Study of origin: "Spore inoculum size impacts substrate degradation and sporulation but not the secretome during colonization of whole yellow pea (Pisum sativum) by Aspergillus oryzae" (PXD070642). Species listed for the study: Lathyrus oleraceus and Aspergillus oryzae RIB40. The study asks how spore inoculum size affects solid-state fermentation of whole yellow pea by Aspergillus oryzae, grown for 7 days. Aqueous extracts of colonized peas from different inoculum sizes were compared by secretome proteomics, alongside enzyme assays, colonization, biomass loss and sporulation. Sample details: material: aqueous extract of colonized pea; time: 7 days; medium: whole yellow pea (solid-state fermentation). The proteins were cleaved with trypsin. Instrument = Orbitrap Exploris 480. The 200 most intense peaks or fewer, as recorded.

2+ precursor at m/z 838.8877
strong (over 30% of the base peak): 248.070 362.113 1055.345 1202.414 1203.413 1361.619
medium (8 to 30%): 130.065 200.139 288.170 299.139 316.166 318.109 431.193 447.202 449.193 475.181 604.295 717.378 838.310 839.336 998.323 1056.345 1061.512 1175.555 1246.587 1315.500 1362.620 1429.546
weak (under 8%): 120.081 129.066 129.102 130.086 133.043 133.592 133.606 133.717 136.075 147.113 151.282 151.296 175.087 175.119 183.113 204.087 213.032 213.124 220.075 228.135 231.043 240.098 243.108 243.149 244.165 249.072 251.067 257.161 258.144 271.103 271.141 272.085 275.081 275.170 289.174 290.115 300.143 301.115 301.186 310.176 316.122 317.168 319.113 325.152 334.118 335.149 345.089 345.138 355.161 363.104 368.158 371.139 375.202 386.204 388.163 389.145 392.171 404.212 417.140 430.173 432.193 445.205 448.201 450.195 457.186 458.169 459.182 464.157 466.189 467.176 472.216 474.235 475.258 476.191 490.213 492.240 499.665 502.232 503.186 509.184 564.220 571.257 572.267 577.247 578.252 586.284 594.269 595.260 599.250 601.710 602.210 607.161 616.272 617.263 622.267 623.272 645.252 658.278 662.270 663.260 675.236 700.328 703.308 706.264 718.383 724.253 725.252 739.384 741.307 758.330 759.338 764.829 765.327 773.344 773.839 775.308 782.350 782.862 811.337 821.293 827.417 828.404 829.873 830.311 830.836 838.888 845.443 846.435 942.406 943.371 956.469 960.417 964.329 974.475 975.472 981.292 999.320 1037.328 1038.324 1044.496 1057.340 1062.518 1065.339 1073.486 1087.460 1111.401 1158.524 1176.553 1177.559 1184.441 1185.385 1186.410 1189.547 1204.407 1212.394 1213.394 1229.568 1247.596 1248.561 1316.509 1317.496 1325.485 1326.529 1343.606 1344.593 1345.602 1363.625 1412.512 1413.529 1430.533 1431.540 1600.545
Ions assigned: 129.102 y1-H2O; 130.086 y1-NH3; 147.113 y1; 257.161 y2-H2O; 258.144 y2-NH3; 275.170 y2; 288.170 a2; 289.174 a2 isotope; 301.115 int(DAN); 316.166 b2; 317.168 b2 isotope; 345.138 int(SEQ); 386.204 y3-H2O; 389.145 int(W[Oxidation]DA); 404.212 y3; 431.193 b3; 432.193 b3 isotope; 459.182 int(NSEQ); 474.235 a4; 502.232 b4; 503.186 int(W[Oxidation]DAN); 586.284 y5-H2O; 599.250 b5-NH3; 604.295 y5; 616.272 b5; 703.308 b6; 717.378 y6; 718.383 y6 isotope; 773.344 y13-H2O++; 773.839 y13-NH3++; 782.350 y13++; 828.404 y7-NH3; 838.888 p++; 845.443 y7; 956.469 y8-H2O; 974.475 y8; 975.472 y8 isotope; 1061.512 y9; 1062.518 y9 isotope; 1073.486 b9; 1158.524 y10-NH3; 1175.555 y10; 1176.553 y10 isotope; 1177.559 y10 2nd isotope; 1229.568 y11-NH3; 1246.587 y11; 1247.596 y11 isotope; 1343.606 y12-H2O; 1344.593 y12-NH3; 1345.602 y12-NH3 isotope; 1361.619 y12; 1362.620 y12 isotope; 1363.625 y12 2nd isotope
Rank 1: LW[Oxidation]DANSEQIEAEQK
Estimated probability: 90%
Calculated mass: 1675.7689 Da
Precursor error: -4.8 ppm
Intensity explained: 26%
Bonds covered: 12 of 13
Source protein: DNA, SC005 (AO090005000386, Q2USK9)
Location: 255-268
Species: Aspergillus oryzae
Measured neutral mass: 1675.761 Da
Order not shown by the fragments: E10-A11